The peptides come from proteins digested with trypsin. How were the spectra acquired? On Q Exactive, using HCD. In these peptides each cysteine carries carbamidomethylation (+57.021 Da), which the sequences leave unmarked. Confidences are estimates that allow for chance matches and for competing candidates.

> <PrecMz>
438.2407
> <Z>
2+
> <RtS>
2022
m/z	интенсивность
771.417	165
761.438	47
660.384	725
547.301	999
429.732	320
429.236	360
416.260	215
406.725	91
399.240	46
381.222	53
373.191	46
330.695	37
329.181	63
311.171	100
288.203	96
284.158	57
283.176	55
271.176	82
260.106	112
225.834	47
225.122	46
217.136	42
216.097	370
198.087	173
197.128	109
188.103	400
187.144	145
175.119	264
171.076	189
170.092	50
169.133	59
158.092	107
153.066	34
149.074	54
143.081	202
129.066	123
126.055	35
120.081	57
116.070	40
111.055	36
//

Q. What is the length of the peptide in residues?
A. Peptide length = 7 residues.

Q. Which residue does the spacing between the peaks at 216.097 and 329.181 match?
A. The gap is 113.084, which matches leucine or isoleucine (L/I), residue mass 113.084.

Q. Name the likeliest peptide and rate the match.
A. NTIMQLR [99%]

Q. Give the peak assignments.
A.
158.092  y1-NH3
175.119  y1
188.103  a2
198.087  b2-H2O
216.097  b2
260.106  MQ internal
271.176  y2-NH3
288.203  y2
311.171  b3-H2O
329.181  b3
330.695  y5++
373.191  IMQ internal
381.222  y6++
416.260  y3
429.236  precursor-H2O++
429.732  precursor-NH3++
547.301  y4
660.384  y5
761.438  y6

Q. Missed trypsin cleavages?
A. Missed sites: 0.

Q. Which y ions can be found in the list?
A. y1, y2, y3, y4, y5 and y6.